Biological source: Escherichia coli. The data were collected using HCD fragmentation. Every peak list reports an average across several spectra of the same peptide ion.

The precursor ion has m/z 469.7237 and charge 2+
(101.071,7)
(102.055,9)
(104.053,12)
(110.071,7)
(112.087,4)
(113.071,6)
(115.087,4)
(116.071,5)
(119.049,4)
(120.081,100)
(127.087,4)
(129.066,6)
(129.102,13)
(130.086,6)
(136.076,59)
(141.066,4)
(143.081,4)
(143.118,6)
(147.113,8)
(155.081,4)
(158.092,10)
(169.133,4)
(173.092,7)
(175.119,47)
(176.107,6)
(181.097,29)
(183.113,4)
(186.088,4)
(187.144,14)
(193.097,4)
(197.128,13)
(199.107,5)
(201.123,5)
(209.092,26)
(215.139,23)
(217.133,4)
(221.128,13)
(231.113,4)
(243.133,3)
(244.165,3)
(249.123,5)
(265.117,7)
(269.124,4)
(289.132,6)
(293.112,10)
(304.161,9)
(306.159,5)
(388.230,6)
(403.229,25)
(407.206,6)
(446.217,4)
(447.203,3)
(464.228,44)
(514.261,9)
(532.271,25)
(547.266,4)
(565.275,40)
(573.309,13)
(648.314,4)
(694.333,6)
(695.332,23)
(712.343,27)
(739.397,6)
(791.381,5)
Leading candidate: EPFTGTMR, secure
PTMs: none | Molecular formula: C40H63N11O13S | Calculated monoisotopic mass: 937.4328 Da | Share of listed intensity explained: 48% | Order not shown by the fragments: E1-P2
Fragment annotation: 102.055 a1; 104.053 imm. M; 112.087 imm. R-17; 120.081 imm. F; 158.092 y1-17; 175.119 y1; 199.107 a2; 209.092 b2-18; 221.128 internal FT-28; 231.113 internal FT-18; 249.123 internal FT; 289.132 y2-17; 306.159 y2; 407.206 y3; 446.217 y4-18; 447.203 y4-17; 464.228 y4; 547.266 y5-18; 565.275 y5; 694.333 y6-18; 712.343 y6; 791.381 y7-18